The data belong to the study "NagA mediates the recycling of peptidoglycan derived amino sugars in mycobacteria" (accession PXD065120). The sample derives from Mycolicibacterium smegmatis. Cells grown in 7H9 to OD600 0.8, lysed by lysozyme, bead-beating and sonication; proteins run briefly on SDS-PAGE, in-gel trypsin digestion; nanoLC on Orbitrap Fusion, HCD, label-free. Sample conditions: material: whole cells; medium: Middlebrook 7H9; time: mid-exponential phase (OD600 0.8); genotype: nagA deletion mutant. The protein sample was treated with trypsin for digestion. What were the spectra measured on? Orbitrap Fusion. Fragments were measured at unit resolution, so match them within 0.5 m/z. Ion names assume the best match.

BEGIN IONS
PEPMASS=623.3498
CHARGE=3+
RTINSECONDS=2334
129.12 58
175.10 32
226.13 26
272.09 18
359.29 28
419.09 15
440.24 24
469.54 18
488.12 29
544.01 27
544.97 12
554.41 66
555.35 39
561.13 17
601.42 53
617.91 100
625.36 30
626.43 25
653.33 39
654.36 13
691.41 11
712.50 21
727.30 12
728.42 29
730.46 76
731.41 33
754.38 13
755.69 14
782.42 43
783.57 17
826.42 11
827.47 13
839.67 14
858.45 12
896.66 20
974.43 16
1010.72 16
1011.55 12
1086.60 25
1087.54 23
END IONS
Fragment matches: y(1) +R = 175.10, y(3) +AL = 359.29, y(5) +LE = 601.42, y(6) +E = 730.46, y(7) +K = 858.45, y(10) +GGN = 1086.60, y(10)++ = 544.01, b(5) = 554.41, b(6) +V = 653.33, b(7) +E = 782.42, b(14)++ = 755.69, y(6)-H2O = 712.50, a(1) = 129.12, b(12)-H2O++ or a(6) = 625.36, b(6) iso1 = 654.36, y(6) iso1 = 731.41, b(7) iso1 = 783.57
Best candidate: RLVANVEGGNKELEALR
Estimated probability: 0.99
PTMs: none
Elemental formula: C79H138N26O26
Calculated mass: 1867.0276 Da
Explained intensity: 53%
Cleavages seen: 8 of 16
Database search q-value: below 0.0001
Protein: Ketol-acid reductoisomerase (NADP(+)) (ilvC, A0QUX8)
Precursor neutral mass: 1867.028 Da
Order not fixed by the main ion series: R1-N5, G8-N10, L13-E14, A15-L16